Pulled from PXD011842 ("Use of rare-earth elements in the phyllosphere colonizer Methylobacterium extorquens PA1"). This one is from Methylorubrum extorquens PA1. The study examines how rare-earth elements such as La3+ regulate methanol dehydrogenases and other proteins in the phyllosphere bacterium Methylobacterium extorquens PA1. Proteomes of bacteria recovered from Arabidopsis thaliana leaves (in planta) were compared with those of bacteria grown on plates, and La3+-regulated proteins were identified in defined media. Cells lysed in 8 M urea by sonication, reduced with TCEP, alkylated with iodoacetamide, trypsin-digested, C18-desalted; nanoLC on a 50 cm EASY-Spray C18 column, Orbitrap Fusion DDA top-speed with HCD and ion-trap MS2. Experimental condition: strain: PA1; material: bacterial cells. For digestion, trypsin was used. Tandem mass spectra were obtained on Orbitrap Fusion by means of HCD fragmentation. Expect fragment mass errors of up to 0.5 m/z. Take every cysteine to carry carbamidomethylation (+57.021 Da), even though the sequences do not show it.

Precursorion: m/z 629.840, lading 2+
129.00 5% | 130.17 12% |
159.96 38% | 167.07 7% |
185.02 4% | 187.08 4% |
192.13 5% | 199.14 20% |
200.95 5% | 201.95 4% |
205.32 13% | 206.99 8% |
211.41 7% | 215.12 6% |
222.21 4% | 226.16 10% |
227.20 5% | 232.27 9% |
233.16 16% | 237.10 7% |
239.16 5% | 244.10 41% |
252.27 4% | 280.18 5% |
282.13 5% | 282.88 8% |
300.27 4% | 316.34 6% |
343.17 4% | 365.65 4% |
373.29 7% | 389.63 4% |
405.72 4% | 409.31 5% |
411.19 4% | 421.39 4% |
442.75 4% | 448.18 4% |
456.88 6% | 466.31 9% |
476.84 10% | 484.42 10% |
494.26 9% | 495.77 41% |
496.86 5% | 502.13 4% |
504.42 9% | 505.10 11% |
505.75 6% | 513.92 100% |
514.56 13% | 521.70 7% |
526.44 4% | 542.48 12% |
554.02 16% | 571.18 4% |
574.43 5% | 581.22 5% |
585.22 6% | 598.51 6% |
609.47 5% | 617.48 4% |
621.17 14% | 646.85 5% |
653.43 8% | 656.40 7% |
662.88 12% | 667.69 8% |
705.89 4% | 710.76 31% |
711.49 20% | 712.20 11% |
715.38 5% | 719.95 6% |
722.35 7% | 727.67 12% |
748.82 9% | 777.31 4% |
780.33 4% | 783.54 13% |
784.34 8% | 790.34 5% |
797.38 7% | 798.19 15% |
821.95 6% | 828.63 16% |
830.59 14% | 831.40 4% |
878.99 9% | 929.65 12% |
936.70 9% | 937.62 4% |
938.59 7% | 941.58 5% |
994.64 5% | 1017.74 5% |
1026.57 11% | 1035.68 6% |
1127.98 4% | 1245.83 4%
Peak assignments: 244.10 y2+ | 373.29 y3+ | 727.67 y6+ | 828.63 y7+ | 929.65 y8+ | 1026.57 y9+ | 513.92 y9++ | 233.16 b2+ | 130.17 y1-NH3+ | 226.16 y2-H2O+ | 505.10 y9-H2O++ | 215.12 b2-H2O+ | 205.32 a2+ | 621.17 p-H2O++
Assignment: MTPTTLQLEPK
Probability correct: 0.99
Formula: C55H95N13O18S
Calculated mass: 1257.6639 Da
Backbone bonds with an ion: 6 of 10
Precursor neutral mass: 1257.665 Da